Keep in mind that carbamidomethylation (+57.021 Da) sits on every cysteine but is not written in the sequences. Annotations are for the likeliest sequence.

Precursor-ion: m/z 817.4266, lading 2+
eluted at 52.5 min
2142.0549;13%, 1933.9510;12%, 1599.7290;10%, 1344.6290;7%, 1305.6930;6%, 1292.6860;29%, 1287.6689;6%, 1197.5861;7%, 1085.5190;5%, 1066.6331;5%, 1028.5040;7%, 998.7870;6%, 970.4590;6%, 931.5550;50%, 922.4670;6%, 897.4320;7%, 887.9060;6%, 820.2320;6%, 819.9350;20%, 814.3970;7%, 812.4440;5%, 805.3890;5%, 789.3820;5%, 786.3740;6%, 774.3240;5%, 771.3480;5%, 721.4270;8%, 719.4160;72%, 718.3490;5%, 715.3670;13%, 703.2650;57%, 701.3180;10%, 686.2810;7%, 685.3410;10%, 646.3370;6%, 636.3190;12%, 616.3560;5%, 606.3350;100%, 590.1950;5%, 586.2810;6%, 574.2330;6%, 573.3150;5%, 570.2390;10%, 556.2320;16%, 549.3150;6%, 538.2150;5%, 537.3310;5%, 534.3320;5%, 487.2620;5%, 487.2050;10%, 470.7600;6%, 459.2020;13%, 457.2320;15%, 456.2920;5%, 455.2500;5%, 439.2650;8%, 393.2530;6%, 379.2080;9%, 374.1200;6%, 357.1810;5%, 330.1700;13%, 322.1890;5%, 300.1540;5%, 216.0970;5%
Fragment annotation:
y2 322.1890
y3 379.2080
y5 549.3150
y6 606.3350
y7 719.4160
y9 931.5550
b3 330.1700
b4 459.2020
b5 574.2330
b6 703.2650
b9 1028.5040
b10 1085.5190
y12-NH3 1287.6689
b5-H2O 556.2320
b8-H2O 897.4320
internal-EDE 374.1200
internal-IEDE 487.2050
Assignment: DTIEDELVIGGIGFR (confidence 99%)
Mods: none; Formula: C72H116N18O25; Calculated monoisotopic mass: 1632.8359 Da; Explained intensity: 52%; Source protein: tRNA modification GTPase MnmE (mnmE, A5FGE0); Residues: 258-272; Species: Flavobacterium johnsoniae; Residues the ladder does not order: D1-I3, L7-V8, G11-I12, F14-R15

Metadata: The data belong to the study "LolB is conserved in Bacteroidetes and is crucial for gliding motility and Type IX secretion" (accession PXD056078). Organism(s): Flavobacterium johnsoniae. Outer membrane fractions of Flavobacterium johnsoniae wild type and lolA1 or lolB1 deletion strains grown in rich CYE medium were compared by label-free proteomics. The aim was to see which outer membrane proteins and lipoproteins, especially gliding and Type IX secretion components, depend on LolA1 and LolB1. Enzyme used for proteolysis: trypsin. Recorded on timsTOF Pro.